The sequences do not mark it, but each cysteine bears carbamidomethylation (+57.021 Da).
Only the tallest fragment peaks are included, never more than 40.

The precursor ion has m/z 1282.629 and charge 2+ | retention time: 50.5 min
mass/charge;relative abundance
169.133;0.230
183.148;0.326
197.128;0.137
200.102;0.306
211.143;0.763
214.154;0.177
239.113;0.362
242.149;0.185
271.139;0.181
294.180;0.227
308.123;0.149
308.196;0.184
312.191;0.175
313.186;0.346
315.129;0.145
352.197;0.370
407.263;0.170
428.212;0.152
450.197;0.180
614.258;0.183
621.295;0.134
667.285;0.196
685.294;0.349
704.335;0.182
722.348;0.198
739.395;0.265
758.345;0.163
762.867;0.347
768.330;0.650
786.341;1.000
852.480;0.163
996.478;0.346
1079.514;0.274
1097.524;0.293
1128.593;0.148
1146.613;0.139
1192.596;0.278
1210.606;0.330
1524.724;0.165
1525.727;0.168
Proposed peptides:
* THLM(ox)DATPLTLGQEISGYAAQLAF (fairly confident)
PTMs: oxidation on M4; Intensity explained: 85%; Bonds covered: 9 of 23; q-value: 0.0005; Protein: Fumarate hydratase class II (fumC, A5FAJ1); Protein's organism: Flavobacterium johnsoniae; Precursor neutral mass: 2563.243 Da; Order taken from the database: T1-H2, M4-D5, P8-L9, G12-E14, I15-F24
What each peak is: 239.113 is b2, 352.197 is b3, 614.258 is b5, 685.294 is b6, 786.341 is b7, 996.478 is b9, 1097.524 is b10, 1210.606 is b11, 1524.724 is b14, 762.867 is b14²⁺, 621.295 is b6-CH4SO, 667.285 is b6-H2O, 722.348 is b7-CH4SO, 768.330 is b7-H2O, 1079.514 is b10-H2O, 1146.613 is b11-CH4SO, 1192.596 is b11-H2O, 758.345 is a7, 183.148 is internal PL-CO, 200.102 is internal AQ, 211.143 is internal PL, 214.154 is internal QL-CO, 242.149 is internal QL, 271.139 is internal AAQ, 294.180 is internal TPL-H2O, 308.123 is internal SGY, 312.191 is internal TPL, 313.186 is internal AQL, 315.129 is internal GQE, 428.212 is internal LGQE, 1525.727 is b14 iso1

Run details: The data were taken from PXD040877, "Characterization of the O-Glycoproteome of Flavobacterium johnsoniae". Material from Flavobacterium johnsoniae UW101 was analysed. The sample: strain: UW101; material: soluble fraction; extract: SDS-PAGE gel bands, trypsin digest. Enzyme used for proteolysis: trypsin. Spectra from Orbitrap Fusion Lumos.